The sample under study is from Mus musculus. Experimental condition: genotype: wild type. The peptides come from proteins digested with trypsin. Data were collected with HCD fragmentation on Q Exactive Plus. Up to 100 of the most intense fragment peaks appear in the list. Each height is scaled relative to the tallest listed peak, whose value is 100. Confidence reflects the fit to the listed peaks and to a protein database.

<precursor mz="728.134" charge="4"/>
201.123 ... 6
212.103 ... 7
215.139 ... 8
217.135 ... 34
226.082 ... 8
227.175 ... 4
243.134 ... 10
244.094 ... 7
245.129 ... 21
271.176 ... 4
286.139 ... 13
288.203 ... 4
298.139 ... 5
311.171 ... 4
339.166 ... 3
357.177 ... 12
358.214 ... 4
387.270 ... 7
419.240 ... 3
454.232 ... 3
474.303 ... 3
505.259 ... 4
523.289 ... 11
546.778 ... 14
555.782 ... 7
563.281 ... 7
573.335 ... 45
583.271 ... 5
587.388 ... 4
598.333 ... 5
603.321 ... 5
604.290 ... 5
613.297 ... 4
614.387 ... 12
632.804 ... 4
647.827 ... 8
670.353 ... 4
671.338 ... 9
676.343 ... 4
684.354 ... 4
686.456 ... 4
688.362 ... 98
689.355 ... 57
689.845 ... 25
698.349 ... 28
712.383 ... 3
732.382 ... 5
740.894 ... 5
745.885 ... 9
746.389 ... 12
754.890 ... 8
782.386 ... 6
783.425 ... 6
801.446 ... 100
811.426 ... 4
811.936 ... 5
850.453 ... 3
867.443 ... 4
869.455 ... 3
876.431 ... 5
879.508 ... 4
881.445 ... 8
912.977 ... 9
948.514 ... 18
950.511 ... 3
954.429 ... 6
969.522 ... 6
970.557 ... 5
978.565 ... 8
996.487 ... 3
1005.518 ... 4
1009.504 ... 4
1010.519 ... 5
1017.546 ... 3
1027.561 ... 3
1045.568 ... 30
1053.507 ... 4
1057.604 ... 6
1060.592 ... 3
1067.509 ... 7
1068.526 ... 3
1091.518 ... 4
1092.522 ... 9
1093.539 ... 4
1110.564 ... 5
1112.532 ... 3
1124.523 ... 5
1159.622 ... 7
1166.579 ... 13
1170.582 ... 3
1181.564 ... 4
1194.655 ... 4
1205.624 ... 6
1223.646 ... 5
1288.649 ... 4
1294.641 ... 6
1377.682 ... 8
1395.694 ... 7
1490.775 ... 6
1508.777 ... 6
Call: LGDPAEYAHLVQTIIENPFLN(+0.98)GEVIR (99%)
Elemental formula: C132H205N33O41
Protein: 3-hydroxyacyl-CoA dehydrogenase type-2 (Hsd17b10, O08756)
Residues: 227-252
Organism: Mus musculus
Measured neutral mass: 2908.507 Da
Residues whose order the peaks leave open: L1-D3, P4-A5, Y7-H9, G22-E23, I25-R26
Peak annotations: 288.203 is y(2), 387.270 is y(3), 573.335 is y(5), 688.362 is y(6), 801.446 is y(7), 948.514 is y(8), 1045.568 is y(9), 523.289 is y(9) 2+, 1159.622 is y(10), 1288.649 is y(11), 286.139 is b(3), 454.232 is b(5), 583.271 is b(6), 954.429 is b(9), 1067.509 is b(10), 1166.579 is b(11), 1294.641 is b(12), 647.827 is b(12) 2+, 1395.694 is b(13), 698.349 is b(13) 2+, 1508.777 is b(14), 754.890 is b(14) 2+, 811.426 is b(15) 2+, 271.176 is y(2)-NH3, 670.353 is y(6)-H2O, 671.338 is y(6)-NH3, 783.425 is y(7)-H2O, 1027.561 is y(9)-H2O, 1377.682 is b(13)-H2O, 689.845 is b(13)-NH3 2+, 1490.775 is b(14)-H2O, 745.885 is b(14)-H2O 2+, 867.443 is b(16)-NH3 2+, 212.103 is internal NP, 215.139 is internal TI, 217.135 is internal PF-CO, 226.082 is internal EN-H2O, 227.175 is internal II, 243.134 is internal IE, 244.094 is internal EN, 245.129 is internal PF, 298.139 is internal PAE, 339.166 is internal IEN-H2O, 357.177 is internal IEN, 358.214 is internal PFL, 746.389 is b(14)-H2O 2+ isotope